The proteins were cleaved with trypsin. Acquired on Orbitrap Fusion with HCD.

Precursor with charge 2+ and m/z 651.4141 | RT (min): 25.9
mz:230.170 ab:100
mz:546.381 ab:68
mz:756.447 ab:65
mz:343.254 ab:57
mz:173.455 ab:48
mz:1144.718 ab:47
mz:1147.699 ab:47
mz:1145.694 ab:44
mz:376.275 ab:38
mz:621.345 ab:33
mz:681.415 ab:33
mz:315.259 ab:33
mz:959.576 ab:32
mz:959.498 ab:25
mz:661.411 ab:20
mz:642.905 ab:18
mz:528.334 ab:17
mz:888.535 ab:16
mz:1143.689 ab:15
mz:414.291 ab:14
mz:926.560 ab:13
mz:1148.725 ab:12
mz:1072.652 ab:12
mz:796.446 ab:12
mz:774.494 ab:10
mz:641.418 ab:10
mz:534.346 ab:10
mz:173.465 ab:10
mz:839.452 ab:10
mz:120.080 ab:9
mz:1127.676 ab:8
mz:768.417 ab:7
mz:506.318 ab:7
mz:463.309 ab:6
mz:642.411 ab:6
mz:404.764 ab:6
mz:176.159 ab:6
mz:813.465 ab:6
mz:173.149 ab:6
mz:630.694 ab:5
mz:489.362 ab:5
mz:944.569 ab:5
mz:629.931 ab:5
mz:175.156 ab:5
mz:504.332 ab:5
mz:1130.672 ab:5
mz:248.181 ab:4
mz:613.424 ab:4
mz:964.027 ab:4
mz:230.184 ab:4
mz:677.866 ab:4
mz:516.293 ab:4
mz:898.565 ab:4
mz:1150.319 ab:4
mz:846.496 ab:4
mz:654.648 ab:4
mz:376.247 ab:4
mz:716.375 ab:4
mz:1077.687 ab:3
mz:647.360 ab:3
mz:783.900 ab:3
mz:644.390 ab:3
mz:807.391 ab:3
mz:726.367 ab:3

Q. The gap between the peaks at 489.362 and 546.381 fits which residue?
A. Here the gap is 57.019, a match for glycine (G) with its residue mass of 57.021.

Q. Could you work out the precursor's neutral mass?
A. 1300.814 Da. Working: subtract the proton mass 1.00728 from the m/z, then multiply by 2.

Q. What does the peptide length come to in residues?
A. Length: 8 residues.

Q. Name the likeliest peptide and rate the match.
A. (+229.16)-IANLN(+0.98)GLK(+229.16) (0.99)

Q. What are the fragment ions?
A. 230.170 is whole tag | 315.259 is a(1) | 343.254 is b(1) | 376.275 is y(1) | 414.291 is b(2) | 489.362 is y(2) | 528.334 is b(3) | 546.381 is y(3) | 613.424 is a(4) | 641.418 is b(4) | 642.411 is precursor-H2O(2+) | 642.905 is precursor-NH3(2+) | 644.390 is y(4)-NH3 | 661.411 is y(4) | 756.447 is b(5) | 774.494 is y(5) | 796.446 is b(6)-NH3 | 813.465 is b(6) | 888.535 is y(6) | 926.560 is b(7) | 959.576 is y(7)

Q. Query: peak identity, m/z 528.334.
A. m/z 528.334 is labelled b(3), which refers to the first 3 residues (IAN), charge 1+.

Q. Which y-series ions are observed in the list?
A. y1, y2, y3, y4, y5, y6 and y7.

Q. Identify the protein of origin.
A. Dynein axonemal light chain 1 (DNAL1, Q4LDG9), residues 63 to 70.

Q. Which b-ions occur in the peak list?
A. b1, b2, b3, b4, b5, b6 and b7.